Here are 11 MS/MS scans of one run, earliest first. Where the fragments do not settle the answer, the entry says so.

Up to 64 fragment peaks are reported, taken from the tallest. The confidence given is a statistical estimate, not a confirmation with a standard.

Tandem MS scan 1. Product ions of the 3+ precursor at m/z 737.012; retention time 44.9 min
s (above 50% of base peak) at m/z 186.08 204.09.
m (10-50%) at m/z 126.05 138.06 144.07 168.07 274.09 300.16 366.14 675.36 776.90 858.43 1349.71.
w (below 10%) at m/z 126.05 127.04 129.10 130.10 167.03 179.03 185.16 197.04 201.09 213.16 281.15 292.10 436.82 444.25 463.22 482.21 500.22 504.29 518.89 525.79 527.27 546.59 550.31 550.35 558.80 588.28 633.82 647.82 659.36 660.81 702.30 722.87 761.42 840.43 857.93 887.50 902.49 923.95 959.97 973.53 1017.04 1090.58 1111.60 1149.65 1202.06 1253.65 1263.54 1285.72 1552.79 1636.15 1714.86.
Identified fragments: nothing assigned
Best candidate: no peptide assigned

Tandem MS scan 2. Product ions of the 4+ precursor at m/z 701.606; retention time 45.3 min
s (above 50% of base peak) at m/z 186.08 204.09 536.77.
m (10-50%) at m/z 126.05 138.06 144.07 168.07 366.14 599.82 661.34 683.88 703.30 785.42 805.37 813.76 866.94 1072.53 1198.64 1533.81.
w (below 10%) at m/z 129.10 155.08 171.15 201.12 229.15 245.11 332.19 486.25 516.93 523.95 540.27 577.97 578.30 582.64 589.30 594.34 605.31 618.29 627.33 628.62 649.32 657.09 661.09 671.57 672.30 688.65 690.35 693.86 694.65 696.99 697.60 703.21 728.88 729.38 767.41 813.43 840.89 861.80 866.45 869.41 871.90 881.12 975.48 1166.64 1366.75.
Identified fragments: nothing assigned
Best candidate: no reliable match

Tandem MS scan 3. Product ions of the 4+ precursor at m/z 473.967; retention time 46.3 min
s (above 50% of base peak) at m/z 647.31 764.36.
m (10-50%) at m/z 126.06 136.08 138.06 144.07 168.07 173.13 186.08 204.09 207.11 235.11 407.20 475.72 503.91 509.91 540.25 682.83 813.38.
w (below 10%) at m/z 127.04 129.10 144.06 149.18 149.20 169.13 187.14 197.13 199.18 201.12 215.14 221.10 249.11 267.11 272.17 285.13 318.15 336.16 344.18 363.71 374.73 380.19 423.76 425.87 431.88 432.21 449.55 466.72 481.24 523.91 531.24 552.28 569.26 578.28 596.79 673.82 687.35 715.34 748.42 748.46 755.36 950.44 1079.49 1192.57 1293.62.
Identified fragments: y2 +PR 272.17 | y3 +C[Carbamidomethyl] 432.21 | y4 +H 569.26 | y4++ 285.13 | y6 +PF 813.38 | y6++ 407.20 | y7 +H 950.44 | y7++ 475.72 | y8 +E 1079.49 | y8++ 540.25 | y9 +L 1192.57 | y9++ 596.79 | y10 +T 1293.62 | y10++ 647.31 | y10+++ 431.88 | y11++ +A 682.83 | b2 +YA 235.11 | b3 +T 336.16 | b5 +LE 578.28 | b6 +H 715.34 | y8-H2O++ 531.24 | y11-H2O++ 673.82 | b3-H2O 318.15 | a2 207.11 | a6 687.35 | HexNAc fragment 138.06 | HexNAc fragment 144.07 | HexNAc-2H2O 168.07 | HexNAc-H2O 186.08 | HexNAc 204.09 | Y0+++ 509.91 | Y0++ 764.36 | int TL-CO 187.14 | int TL-H2O 197.13 | int TL 215.14 | int EH 267.11 | int TLE 344.18 | int LEH 380.19 | int TLEH 481.24 | imm. Y 136.08
Best candidate: YAT[Glycan:O-HexNAc1Hex1]LEHPFHC[Carbamidomethyl]PR, good

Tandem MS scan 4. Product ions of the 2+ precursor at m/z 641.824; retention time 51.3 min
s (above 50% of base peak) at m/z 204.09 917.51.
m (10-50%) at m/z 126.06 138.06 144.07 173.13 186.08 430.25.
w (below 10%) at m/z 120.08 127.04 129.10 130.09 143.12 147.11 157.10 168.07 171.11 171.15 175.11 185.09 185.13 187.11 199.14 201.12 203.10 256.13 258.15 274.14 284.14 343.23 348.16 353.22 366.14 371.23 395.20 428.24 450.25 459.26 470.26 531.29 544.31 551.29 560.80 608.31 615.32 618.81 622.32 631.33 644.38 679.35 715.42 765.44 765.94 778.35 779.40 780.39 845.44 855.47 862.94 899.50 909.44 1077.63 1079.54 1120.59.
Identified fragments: y1 +K 147.11 | y3 +PW 430.25 | y4 +T 531.29 | y5 +L 644.38 | y6 +A 715.42 | b2 +TT 203.10 | b3 +A 274.14 | y1-H2O 129.10 | y1-NH3 130.09 | b2-H2O 185.09 | b3-H2O 256.13 | b5-H2O 470.26 | a2 175.11 | HexNAc fragment 138.06 | HexNAc fragment 144.07 | HexNAc-2H2O 168.07 | HexNAc-H2O 186.08 | HexNAc 204.09 | HexHexNAc 366.14 | Y0++ 459.26 | Y1++ 560.80 | Y0 917.51 | Y1 1120.59 | int AL 185.13 | int PW 284.14
Best candidate: TTALTPWK + O-linked sugar of composition HexNAc1Hex1 (+365.132 Da) (site open), good

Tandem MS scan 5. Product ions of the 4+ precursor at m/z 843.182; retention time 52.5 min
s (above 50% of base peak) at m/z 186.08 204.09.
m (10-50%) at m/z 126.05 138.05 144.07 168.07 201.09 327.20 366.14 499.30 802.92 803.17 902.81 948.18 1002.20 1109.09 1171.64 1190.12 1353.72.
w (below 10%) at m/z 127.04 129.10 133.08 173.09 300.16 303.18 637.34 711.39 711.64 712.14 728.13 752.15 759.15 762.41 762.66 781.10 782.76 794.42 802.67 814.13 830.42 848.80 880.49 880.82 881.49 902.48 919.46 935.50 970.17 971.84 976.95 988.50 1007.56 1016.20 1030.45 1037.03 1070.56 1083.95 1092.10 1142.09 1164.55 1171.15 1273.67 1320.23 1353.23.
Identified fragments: nothing assigned
Best candidate: unidentified

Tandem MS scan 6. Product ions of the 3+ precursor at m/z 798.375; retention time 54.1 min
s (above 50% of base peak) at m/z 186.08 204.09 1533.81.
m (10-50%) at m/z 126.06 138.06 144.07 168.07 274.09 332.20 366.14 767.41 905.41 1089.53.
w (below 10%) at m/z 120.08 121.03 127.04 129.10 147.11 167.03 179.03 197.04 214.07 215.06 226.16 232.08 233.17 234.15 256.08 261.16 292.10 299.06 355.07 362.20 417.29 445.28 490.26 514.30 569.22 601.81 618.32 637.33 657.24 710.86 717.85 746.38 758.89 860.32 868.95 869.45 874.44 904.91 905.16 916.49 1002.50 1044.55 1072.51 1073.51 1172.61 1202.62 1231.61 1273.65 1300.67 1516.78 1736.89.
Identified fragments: y1 +K 147.11 | y2 +S 234.15 | y3 +Q 362.20 | y4 +Q 490.26 | y5 +Q 618.32 | y6 +Q 746.38 | y7 +Q 874.44 | y8 +Q 1002.50 | y9 +S 1089.53 | y10 +I 1202.62 | y10++ 601.81 | y11 +A 1273.65 | y11++ 637.33 | y12++ +F 710.86 | b2 +IF 261.16 | b3 +A 332.20 | b4 +I 445.28 | b8 916.49 | b9 +Q 1044.55 | b10 +Q 1172.61 | b11 +Q 1300.67 | y1-H2O 129.10 | y9-NH3 1072.51 | b5-H2O 514.30 | a2 233.17 | a4 417.29 | HexNAc fragment 138.06 | HexNAc fragment 144.07 | HexNAc-2H2O 168.07 | HexNAc-H2O 186.08 | HexNAc 204.09 | NeuAc-H2O 274.09 | NeuAc 292.10 | HexHexNAc 366.14 | HexHexNAcNeuAc 657.24 | Y0++ 767.41 | Y1++ 868.95 | Y0 1533.81 | Y1 1736.89 | imm. F 120.08 | y9-NH3 isotope 1073.51
Best candidate: IFAISQQQQQQSK + O-linked sugar of composition HexNAc2Hex1NeuAc1 (+859.307 Da) (site open), good

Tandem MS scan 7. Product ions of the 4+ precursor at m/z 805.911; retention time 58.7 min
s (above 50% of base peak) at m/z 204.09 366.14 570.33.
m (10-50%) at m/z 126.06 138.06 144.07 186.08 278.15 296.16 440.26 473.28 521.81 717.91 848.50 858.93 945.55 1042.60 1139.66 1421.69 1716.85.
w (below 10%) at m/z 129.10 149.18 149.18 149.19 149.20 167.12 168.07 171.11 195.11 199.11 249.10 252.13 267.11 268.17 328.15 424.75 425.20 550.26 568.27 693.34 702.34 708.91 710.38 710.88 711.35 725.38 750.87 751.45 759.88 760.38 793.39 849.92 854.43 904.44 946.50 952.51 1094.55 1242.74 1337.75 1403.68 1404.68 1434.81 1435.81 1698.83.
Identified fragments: y4 440.26 | y7 +PTI 751.45 | y8 +P 848.50 | y8++ 424.75 | y9 +P 945.55 | y9++ 473.28 | y10 +P 1042.60 | y10++ 521.81 | y11 +P 1139.66 | y11++ 570.33 | y13 +PT 1337.75 | y14 +P 1434.81 | y14++ 717.91 | b2 +EH 267.11 | b5 +TTV 568.27 | b10 1094.55 | b13 +PTE 1421.69 | b13++ 711.35 | b14++ +P 759.88 | b16 +PT 1716.85 | b16++ 858.93 | y14-H2O++ 708.91 | b2-H2O 249.10 | b5-H2O 550.26 | b13-H2O 1403.68 | b14-H2O++ 750.87 | b16-H2O 1698.83 | b16-H2O++ 849.92 | HexNAc fragment 138.06 | HexNAc fragment 144.07 | HexNAc-2H2O 168.07 | HexNAc-H2O 186.08 | HexNAc 204.09 | HexHexNAc 366.14 | Y0+++ 952.51 | int PP-CO 167.12 | int PT-CO 171.11 | int PP 195.11 | int PT 199.11 | int PPT-H2O 278.15 | int PPT 296.16 | int PTE 328.15 | int PTEP 425.20 | b14++ isotope 760.38 | b13-H2O isotope 1404.68
Best candidate: EHTTVKPTEAPTEPPTPPPPPTIPPAR plus O-linked sugar of composition HexNAc1Hex1 (+365.132 Da), site not determined, good

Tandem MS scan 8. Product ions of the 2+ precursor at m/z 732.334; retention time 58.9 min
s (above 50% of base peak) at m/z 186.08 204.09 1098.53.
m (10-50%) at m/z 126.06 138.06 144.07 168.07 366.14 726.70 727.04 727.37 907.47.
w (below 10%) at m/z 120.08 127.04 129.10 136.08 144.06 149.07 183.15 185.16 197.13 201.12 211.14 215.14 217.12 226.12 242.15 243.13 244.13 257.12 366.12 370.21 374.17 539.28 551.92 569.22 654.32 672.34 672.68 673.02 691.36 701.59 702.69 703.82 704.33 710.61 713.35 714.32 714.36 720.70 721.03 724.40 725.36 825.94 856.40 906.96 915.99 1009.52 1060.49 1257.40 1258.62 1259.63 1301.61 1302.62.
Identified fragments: nothing assigned
Best candidate: unidentified

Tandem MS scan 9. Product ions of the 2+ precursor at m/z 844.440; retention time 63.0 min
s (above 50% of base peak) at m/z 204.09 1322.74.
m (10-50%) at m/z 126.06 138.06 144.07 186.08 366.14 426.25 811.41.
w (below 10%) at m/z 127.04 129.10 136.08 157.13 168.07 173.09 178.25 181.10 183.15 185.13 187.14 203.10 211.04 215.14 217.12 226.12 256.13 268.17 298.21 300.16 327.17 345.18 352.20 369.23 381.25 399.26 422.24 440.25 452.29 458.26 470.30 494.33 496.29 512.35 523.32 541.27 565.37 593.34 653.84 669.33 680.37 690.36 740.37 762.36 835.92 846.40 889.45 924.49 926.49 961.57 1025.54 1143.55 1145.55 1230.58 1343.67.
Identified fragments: y3 +PPR 369.23 | y4 +G 426.25 | y5 +D 541.27 | y7 +GA 669.33 | y8 +A 740.37 | y9 +A 811.41 | y10 +L 924.49 | y11 +T 1025.54 | b2 +AL 185.13 | b3 +L 298.21 | b4 +T 399.26 | b5 +L 512.35 | y3-NH3 352.20 | b4-H2O 381.25 | b5-H2O 494.33 | b6-H2O 565.37 | a2 157.13 | HexNAc fragment 138.06 | HexNAc fragment 144.07 | HexNAc-2H2O 168.07 | HexNAc-H2O 186.08 | HexNAc 204.09 | HexHexNAc 366.14 | Y0 1322.74 | int LT-CO 187.14 | int LT 215.14
Best candidate: ALLT[Glycan:O-HexNAc1Hex1]LAAGADGPPR, good

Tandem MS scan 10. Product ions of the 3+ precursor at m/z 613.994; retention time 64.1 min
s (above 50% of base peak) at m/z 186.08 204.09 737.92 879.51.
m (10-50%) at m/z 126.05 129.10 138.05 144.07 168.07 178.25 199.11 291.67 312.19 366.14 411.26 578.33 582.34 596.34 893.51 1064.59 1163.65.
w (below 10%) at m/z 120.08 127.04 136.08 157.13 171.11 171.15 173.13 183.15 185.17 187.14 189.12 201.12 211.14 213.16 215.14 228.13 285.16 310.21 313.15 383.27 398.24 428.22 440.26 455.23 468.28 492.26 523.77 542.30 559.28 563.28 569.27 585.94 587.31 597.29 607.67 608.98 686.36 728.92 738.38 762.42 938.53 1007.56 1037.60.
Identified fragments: y6 582.34 | y6++ 291.67 | y9 +PSI 879.51 | y9++ 440.26 | y10 +Q 1007.56 | y11 +G 1064.59 | y12 +V 1163.65 | b2 +TP 199.11 | b3 +I 312.19 | b4 +V 411.26 | b5 +G 468.28 | b6 +Q 596.34 | b9 +PSI 893.51 | b6-H2O 578.33 | b8-H2O 762.42 | a2 171.11 | a4 383.27 | HexNAc fragment 138.05 | HexNAc fragment 144.07 | HexNAc-2H2O 168.07 | HexNAc-H2O 186.08 | HexNAc 204.09 | HexHexNAc 366.14 | Y0++ 737.92 | int SI-CO 173.13 | int PI-CO 183.15 | int IV-CO 185.17 | int SI 201.12 | int PI 211.14 | int IV 213.16 | int VGQ 285.16 | int PIV 310.21 | int QPS 313.15 | int IVGQ 398.24
Best candidate: TPIVGQPSIPGGPVR, carrying O-linked sugar of composition HexNAc1Hex1 (+365.132 Da) at an undetermined site, good

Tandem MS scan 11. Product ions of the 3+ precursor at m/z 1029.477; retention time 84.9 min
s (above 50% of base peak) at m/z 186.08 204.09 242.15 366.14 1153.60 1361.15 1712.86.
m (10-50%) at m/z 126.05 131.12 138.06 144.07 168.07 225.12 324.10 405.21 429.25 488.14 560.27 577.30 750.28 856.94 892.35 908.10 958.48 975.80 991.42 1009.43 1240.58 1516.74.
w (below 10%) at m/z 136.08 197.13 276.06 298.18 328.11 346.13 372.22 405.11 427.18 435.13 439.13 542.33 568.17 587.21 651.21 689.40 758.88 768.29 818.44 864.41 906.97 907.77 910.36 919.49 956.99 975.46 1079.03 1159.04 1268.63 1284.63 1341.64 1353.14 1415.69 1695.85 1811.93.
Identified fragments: y3 +PQK 372.22 | y4 +G 429.25 | y5 +L 542.33 | y6 +F 689.40 | y7 +E 818.44 | y8 +T 919.49 | y10 +PH 1153.60 | y10++ 577.30 | y11 +D 1268.63 | y12 +F 1415.69 | y13 +T 1516.74 | y13++ 758.88 | y15 +PV 1712.86 | y15++ 856.94 | y16 +V 1811.93 | y17++ +T 956.99 | y19++ +DE 1079.03 | y20++ +C[Carbamidomethyl] 1159.04 | y21++ +Y 1240.58 | b2 +LQ 242.15 | b3 +Y 405.21 | b7 910.36 | b8 +V 1009.43 | y15-NH3 1695.85 | b2-NH3 225.12 | b7-H2O 892.35 | b8-H2O 991.42 | HexNAc fragment 138.06 | HexNAc fragment 144.07 | HexNAc-2H2O 168.07 | HexNAc-H2O 186.08 | HexNAc 204.09 | HexHexNAc 366.14 | Y0+++ 907.77 | Y1+++ 975.46 | Y0++ 1361.15 | int VP 197.13 | int C[Carbamidomethyl]D 276.06 | int TVP 298.18 | int YC[Carbamidomethyl] 324.10 | int DET-H2O 328.11 | int DET 346.13 | int C[Carbamidomethyl]DE 405.11 | int YC[Carbamidomethyl]D 439.13 | int PVTFD 560.27 | int YC[Carbamidomethyl]DE 568.17 | imm. Y 136.08 | Y1+++ isotope 975.80
Best candidate: LQYC[Carbamidomethyl]DETVPVTFDPHTEFLGPQK plus O-linked sugar of composition HexNAc1Hex1 (+365.132 Da), site not determined, good

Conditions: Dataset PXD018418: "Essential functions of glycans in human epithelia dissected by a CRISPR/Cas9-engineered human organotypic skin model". The biological material was derived from Homo sapiens. Human N/TERT-1 keratinocytes, used to build CRISPR/Cas9-engineered organotypic skin tissues, were profiled for O-GalNAc glycoproteome. Digests were desialylated, enriched by Jacalin lectin weak affinity chromatography and fractionated at high pH before ETD/HCD analysis. Sample conditions: run type: fraction series; strain: N/TERT-1 keratinocytes; material: cells; medium: Keratinocyte Serum-free Medium; extract: Jacalin LWAC O-GalNAc glycopeptide enrichment after neuraminidase; fraction: high pH fraction 3. Proteins were proteolysed with trypsin. Instrument = Orbitrap Fusion Lumos.